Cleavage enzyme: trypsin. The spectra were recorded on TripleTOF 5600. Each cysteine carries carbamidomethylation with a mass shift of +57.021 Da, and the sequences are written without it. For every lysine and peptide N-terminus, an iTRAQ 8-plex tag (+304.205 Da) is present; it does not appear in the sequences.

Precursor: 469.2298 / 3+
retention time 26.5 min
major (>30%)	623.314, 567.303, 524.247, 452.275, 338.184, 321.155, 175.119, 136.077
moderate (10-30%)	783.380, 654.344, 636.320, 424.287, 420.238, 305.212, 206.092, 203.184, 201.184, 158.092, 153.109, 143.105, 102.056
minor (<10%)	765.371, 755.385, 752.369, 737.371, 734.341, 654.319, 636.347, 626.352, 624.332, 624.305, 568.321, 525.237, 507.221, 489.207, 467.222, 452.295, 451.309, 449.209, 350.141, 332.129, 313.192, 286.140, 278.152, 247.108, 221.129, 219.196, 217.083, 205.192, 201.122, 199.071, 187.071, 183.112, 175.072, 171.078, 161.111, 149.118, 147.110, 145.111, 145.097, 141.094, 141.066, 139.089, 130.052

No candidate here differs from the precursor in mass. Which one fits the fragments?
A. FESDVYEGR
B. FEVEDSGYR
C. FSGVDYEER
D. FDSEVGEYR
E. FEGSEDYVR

It's D: FDSEVGEYR. b and y ions that find a matching peak: 5 for A, 3 for B, 2 for C, 10 for D and 2 for E.

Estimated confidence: 99%
Annotation:
imm E	102.056
imm Y	136.077
y1-17	158.092
y1	175.119
internal-GE	187.071
internal-SE-18	199.071
internal-SE	217.083
internal-EVG	286.140
cleaved tag	305.212
y2-17	321.155
y2	338.184
a1	424.287
y3-18	449.209
b1	452.275
y3	467.222
y4-17	507.221
y4	524.247
b2	567.303
y5	623.314
a3	626.352
b3-18	636.320
b3	654.344
y6-18	734.341
y6	752.369
a4	755.385
b4-18	765.371
b4	783.380